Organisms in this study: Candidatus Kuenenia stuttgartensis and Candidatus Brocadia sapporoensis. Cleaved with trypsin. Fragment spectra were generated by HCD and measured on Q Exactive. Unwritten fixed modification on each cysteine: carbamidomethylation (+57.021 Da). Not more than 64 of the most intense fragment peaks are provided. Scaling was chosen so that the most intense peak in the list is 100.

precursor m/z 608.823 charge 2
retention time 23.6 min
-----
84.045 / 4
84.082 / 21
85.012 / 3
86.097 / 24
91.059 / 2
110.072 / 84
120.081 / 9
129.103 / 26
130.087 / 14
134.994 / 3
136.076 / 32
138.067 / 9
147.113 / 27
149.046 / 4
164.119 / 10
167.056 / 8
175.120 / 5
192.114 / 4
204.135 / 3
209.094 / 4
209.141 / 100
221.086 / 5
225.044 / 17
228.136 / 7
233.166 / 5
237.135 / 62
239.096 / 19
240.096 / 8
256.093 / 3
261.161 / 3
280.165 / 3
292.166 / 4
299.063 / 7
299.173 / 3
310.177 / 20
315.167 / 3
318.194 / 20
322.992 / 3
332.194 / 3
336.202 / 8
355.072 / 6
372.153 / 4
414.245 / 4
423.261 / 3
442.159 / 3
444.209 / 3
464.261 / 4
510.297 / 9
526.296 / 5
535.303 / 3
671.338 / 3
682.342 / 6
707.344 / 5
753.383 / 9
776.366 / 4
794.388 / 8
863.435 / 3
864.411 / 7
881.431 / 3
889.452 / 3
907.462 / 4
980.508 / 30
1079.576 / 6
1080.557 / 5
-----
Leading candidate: HVVQAGDSLYK
Confidence: confident, 99%
Chemical formula: C54H85N15O17; Share of listed intensity explained: 77%; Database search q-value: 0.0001; Protein: LysM domain/BON superfamily protein (KsCSTR_05360, Q1Q042); Residues: 229-239; Residues whose order the peaks leave open: G6-D7
Assignments:
-----
84.045 / 4 imm. Q-NH3
84.082 / 21 imm. K-NH3
85.012 / 3 ?
86.097 / 24 imm. L/I
91.059 / 2 ?
110.072 / 84 imm. H
120.081 / 9 ?
129.103 / 26 y1-H2O
130.087 / 14 y1-NH3
134.994 / 3 ?
136.076 / 32 imm. Y
138.067 / 9 ?
147.113 / 27 y1
149.046 / 4 ?
164.119 / 10 ?
167.056 / 8 ?
175.120 / 5 ?
192.114 / 4 ?
204.135 / 3 ?
209.094 / 4 ?
209.141 / 100 a2
221.086 / 5 ?
225.044 / 17 ?
228.136 / 7 internal VQ
233.166 / 5 ?
237.135 / 62 b2
239.096 / 19 ?
240.096 / 8 ?
256.093 / 3 ?
261.161 / 3 ?
280.165 / 3 ?
292.166 / 4 y2-H2O
299.063 / 7 ?
299.173 / 3 internal VQA
310.177 / 20 y2
315.167 / 3 ?
318.194 / 20 b3-H2O
322.992 / 3 ?
332.194 / 3 ?
336.202 / 8 b3
355.072 / 6 ?
372.153 / 4 internal QAGD
414.245 / 4 ?
423.261 / 3 y3
442.159 / 3 ?
444.209 / 3 ?
464.261 / 4 b4
510.297 / 9 y4
526.296 / 5 ?
535.303 / 3 b5
671.338 / 3 ?
682.342 / 6 y6
707.344 / 5 b7
753.383 / 9 y7
776.366 / 4 b8-H2O
794.388 / 8 b8
863.435 / 3 y8-H2O
864.411 / 7 y8-NH3
881.431 / 3 y8
889.452 / 3 b9-H2O
907.462 / 4 b9
980.508 / 30 y9
1079.576 / 6 y10
1080.557 / 5 ?
-----